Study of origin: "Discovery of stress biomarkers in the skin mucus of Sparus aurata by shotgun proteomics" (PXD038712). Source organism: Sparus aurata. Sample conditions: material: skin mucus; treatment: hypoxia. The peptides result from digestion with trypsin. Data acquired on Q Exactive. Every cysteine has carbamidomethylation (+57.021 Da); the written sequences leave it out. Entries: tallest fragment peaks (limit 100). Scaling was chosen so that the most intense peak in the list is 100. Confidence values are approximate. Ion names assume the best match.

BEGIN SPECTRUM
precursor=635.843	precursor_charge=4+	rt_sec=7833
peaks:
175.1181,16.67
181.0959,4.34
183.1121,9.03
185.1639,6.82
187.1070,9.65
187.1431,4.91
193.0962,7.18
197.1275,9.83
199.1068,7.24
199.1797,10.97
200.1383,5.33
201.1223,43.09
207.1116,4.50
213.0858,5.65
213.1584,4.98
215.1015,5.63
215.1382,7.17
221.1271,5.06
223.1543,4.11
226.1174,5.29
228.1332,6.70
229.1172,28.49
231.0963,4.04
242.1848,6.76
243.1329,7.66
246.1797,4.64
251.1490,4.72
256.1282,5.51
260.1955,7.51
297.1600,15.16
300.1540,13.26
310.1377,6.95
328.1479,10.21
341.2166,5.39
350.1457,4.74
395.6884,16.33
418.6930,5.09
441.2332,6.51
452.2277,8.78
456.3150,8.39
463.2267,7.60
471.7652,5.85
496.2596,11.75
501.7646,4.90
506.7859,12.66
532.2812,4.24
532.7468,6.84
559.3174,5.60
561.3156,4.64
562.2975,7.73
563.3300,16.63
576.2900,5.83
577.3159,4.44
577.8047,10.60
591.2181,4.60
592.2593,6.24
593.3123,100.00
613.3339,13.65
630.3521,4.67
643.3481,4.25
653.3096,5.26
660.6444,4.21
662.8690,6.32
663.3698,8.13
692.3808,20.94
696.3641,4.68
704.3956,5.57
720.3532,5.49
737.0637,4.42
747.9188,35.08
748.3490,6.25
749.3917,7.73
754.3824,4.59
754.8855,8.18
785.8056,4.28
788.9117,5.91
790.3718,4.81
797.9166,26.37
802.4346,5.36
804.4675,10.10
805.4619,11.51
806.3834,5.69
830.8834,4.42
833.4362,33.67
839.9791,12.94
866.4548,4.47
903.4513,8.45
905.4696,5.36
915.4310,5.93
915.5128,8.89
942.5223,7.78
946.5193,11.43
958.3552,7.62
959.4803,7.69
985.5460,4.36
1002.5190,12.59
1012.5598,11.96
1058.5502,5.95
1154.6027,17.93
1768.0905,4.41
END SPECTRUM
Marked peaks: 175.1181 y(1), 496.2596 y(4), 593.3123 y(5), 297.1600 y(5)++, 692.3808 y(6), 805.4619 y(7), 942.5223 y(8), 471.7652 y(8)++, 1154.6027 y(10), 577.8047 y(10)++, 749.3917 y(13)++, 797.9166 y(14)++, 532.2812 y(14)+++, 242.1848 b(2), 704.3956 b(6), 833.4362 b(7), 946.5193 b(8), 576.2900 y(5)-NH3, 788.9117 y(14)-H2O++, 300.1540 int. LEG, 310.1377 int. PTE-H2O, 328.1479 int. PTE, 350.1457 int. PDH, 441.2332 int. ELPT, 463.2267 int. LPDH, 562.2975 int. PDHLV, 653.3096 int. PTELPD
Candidate: IKLEGYELPTELPDHLVPPSHR
How sure: high
Other candidates: -
Modifications: none
Molecular formula: C116H182N30O34
Intensity explained: 40%
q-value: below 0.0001
Protein match: EH-domain containing 4 (ehd4, A0A671V8X3)
Protein positions: 511-532
Precursor neutral mass: 2539.343 Da
Order not shown by the fragments: I1-K2, L3-Y6, T10-L12, P13-D14, P19-H21